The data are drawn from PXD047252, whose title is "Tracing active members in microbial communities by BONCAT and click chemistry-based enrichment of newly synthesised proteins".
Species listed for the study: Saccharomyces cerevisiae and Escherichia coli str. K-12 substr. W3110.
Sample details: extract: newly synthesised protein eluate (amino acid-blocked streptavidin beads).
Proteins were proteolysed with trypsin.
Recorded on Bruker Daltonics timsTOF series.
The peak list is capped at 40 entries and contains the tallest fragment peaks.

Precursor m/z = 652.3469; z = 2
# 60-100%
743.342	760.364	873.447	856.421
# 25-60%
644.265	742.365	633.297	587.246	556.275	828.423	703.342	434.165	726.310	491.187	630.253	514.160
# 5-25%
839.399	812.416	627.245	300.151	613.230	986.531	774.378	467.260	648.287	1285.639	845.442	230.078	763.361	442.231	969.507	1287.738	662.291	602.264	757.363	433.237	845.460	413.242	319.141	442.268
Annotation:
b4	442.231
b5	556.275
b6	703.342
b7	760.364
b8	873.447
b9	986.531
y4-H2O	413.242
y8-NH3	845.442
b7-NH3	743.342
b8-NH3	856.421
b9-NH3	969.507
internal ND	230.078
internal NFG	319.141
internal DNFG	434.165
internal NDNF	491.187
Peptide call: VINDNFGIIEGL
Reliability: 99%
Molecular formula: C59H94N14O19
Mass error: -2.1 ppm
Bonds covered: 6 of 11
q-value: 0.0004
Protein match: Glyceraldehyde-3-phosphate dehydrogenase A (gapA, P0A9B4)
Species: Escherichia coli
Observed mass: 1302.679 Da